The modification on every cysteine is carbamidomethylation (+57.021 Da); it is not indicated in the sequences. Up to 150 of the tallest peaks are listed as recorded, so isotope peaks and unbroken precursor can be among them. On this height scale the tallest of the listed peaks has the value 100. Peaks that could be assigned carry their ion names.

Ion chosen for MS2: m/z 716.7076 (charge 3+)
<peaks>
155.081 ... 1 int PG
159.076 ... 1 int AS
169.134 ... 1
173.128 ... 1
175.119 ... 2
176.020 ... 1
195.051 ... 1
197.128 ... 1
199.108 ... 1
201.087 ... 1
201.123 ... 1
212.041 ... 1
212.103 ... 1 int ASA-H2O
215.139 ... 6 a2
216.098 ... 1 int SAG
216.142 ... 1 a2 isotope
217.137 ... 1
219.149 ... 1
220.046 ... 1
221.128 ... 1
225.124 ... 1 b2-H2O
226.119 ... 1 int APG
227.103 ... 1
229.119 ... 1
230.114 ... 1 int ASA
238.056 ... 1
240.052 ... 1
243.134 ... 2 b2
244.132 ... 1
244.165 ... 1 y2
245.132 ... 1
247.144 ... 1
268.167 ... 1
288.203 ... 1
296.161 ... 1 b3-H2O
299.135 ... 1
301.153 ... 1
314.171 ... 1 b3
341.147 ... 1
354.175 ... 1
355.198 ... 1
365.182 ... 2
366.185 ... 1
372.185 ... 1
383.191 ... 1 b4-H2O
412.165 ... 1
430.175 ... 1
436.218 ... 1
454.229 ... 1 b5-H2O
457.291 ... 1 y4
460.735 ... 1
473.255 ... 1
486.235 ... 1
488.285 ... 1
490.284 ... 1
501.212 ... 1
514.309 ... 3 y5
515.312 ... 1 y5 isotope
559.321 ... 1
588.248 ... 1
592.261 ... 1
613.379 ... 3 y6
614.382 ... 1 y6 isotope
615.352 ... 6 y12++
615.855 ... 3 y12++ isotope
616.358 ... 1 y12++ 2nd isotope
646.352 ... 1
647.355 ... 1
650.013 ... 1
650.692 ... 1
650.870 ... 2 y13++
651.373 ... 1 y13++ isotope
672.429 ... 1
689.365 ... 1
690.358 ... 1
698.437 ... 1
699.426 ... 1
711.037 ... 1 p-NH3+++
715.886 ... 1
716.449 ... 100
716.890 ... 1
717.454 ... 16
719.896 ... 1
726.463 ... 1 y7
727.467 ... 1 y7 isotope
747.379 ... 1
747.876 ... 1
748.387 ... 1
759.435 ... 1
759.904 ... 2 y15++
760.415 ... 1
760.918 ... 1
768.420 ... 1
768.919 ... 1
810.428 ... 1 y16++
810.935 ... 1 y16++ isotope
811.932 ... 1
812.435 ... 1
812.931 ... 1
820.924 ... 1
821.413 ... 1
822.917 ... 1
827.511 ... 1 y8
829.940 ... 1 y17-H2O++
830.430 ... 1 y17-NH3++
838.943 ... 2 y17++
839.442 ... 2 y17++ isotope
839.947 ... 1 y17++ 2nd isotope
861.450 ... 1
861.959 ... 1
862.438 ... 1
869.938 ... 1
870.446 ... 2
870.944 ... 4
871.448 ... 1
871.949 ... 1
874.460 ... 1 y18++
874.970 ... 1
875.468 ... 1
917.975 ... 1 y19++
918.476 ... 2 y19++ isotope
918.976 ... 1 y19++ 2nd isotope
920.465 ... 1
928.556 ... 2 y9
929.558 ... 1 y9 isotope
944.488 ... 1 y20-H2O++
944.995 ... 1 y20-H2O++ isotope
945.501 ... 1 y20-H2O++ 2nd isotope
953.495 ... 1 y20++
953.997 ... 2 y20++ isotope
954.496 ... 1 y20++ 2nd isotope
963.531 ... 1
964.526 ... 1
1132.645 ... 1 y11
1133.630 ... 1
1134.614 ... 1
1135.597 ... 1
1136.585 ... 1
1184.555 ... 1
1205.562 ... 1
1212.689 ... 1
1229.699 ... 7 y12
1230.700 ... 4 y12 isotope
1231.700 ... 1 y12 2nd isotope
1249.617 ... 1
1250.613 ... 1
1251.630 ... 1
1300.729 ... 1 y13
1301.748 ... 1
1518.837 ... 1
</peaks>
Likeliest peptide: EIASAGTSMAPGFTTIVGGRPK
Match confidence: secure
Alternative assignments: nothing close
PTMs: none | Monoisotopic mass: 2147.1045 Da | Share of listed intensity explained: 30% | Cleavages seen: 16 of 21 | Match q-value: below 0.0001 | Residues the ladder does not order: E1-I2, S8-M9, G12-F13, G19-R20, P21-K22

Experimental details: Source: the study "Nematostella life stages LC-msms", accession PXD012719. Sample species: Nematostella vectensis. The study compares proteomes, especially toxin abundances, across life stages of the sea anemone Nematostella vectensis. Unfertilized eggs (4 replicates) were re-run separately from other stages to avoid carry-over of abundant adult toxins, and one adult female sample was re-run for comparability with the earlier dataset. The protein sample was treated with trypsin for digestion. Acquisition: HCD on Q Exactive.